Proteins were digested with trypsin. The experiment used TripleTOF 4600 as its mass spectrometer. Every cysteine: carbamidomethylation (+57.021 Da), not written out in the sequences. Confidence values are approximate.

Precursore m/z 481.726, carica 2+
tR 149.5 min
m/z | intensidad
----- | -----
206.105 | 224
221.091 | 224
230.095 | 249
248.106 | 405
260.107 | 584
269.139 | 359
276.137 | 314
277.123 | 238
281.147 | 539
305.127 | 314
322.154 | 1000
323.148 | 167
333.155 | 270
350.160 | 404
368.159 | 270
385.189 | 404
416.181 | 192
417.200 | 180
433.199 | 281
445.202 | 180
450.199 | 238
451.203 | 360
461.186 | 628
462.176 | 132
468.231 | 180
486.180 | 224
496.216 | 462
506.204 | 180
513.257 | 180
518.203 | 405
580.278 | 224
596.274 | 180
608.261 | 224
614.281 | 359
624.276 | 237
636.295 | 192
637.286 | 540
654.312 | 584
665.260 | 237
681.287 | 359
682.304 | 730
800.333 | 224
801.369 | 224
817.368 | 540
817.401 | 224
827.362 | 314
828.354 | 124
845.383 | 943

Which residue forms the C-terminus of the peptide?
Valine (V).

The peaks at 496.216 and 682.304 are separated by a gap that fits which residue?
A difference of 186.088 is observed; it matches tryptophan (W), residue mass 186.079.

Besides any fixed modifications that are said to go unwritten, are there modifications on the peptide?
No.

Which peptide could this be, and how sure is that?
YGFQWYV (probable)

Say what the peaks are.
{"b2": 221.09, "y2": 281.15, "b3": 368.16, "b4": 496.22, "b5-NH3": 665.26, "b5": 682.30}

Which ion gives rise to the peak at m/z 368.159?
What appears at m/z 368.159 is b3, namely the first 3 residues (YGF), charge 1+.

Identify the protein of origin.
NADH dehydrogenase [ubiquinone] 1 alpha subcomplex subunit 13 (ndufa13.L, Q66KN4), residues 138 to 144.